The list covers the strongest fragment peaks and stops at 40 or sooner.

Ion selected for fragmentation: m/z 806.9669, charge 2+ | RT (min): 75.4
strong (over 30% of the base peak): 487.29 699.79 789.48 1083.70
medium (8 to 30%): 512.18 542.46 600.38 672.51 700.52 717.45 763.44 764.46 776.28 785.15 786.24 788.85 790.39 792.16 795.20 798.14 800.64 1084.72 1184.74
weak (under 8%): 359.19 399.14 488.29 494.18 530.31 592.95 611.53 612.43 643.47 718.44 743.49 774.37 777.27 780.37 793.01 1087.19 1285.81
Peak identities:
* 1083.70 = y10
* 487.29 = y4
* 699.79 = y13++
* 1084.72 = y10 isotope
* 600.38 = y5
* 542.46 = y10++
* 1184.74 = y11
* 798.14 = prec-H2O++
* 512.18 = b5-H2O
* 800.64 = y7
* 592.95 = y11++
* 643.47 = y12++
* 1285.81 = y12
* 488.29 = y4 isotope
* 530.31 = b5
First choice: VDITTPSVTVIPRSK
Confidence: confident
Mods: none
Elemental formula: C71H125N19O23
Monoisotopic mass: 1611.9196 Da
Precursor error: -0.2 ppm
Intensity explained: 55%
Bonds covered: 7 of 14
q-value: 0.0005
Protein match: Flagellar motor switch phosphatase FliY (fliY, P24073)
Stretches of unproven order: V1-D2, P6-V8, T9-V10, P12-K15

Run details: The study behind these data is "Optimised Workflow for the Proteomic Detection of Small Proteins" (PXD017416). Sample from Bacillus subtilis subsp. subtilis str. 168. Sample conditions: strain: 168 trp+; material: cells; extract: Lys-C digest; method: LTQ Orbitrap Elite, CID. Ion dissociation was performed by CID. Fragment m/z values are accurate only to about 0.5.